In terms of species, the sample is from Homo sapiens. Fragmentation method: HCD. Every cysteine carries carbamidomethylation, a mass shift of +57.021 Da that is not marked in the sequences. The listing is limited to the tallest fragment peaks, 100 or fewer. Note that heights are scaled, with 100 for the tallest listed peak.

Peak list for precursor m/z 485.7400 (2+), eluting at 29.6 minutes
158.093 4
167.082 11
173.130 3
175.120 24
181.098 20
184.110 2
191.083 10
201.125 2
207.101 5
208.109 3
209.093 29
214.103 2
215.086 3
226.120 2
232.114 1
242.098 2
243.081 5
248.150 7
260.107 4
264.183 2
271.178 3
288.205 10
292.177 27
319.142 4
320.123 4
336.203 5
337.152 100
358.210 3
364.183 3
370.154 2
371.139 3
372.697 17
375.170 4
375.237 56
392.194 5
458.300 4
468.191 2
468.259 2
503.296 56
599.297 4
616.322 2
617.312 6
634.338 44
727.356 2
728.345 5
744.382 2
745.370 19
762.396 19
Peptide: (pyro)-QPQMQSLR
Reliability: 0.90
Modifications: cyclisation to pyroglutamate on the N-terminus
Formula: C40H67N13O13S
Precursor error: -4.9 ppm
Share of listed intensity explained: 80%
Protein match: Beta-crystallin B1 (CRYBB1, P53674)
Protein positions: 223-230
Organism: Homo sapiens
Observed mass: 969.465 Da
Residues the ladder does not order: Q1-P2
Fragment annotation: 175.12 is y1; 288.21 is y2; 375.24 is y3; 503.30 is y4; 634.34 is y5; 762.40 is y6; 209.09 is b2; 337.15 is b3; 468.19 is b4; 158.09 is y1-17; 271.18 is y2-17; 358.21 is y3-17; 616.32 is y5-18; 617.31 is y5-17; 744.38 is y6-18; 745.37 is y6-17; 372.70 is y6-18^2; 191.08 is b2-18; 319.14 is b3-18; 320.12 is b3-17; 181.10 is a2; 173.13 is int SL-28; 201.13 is int SL; 226.12 is int PQ; 232.11 is int QM-28; 260.11 is int QM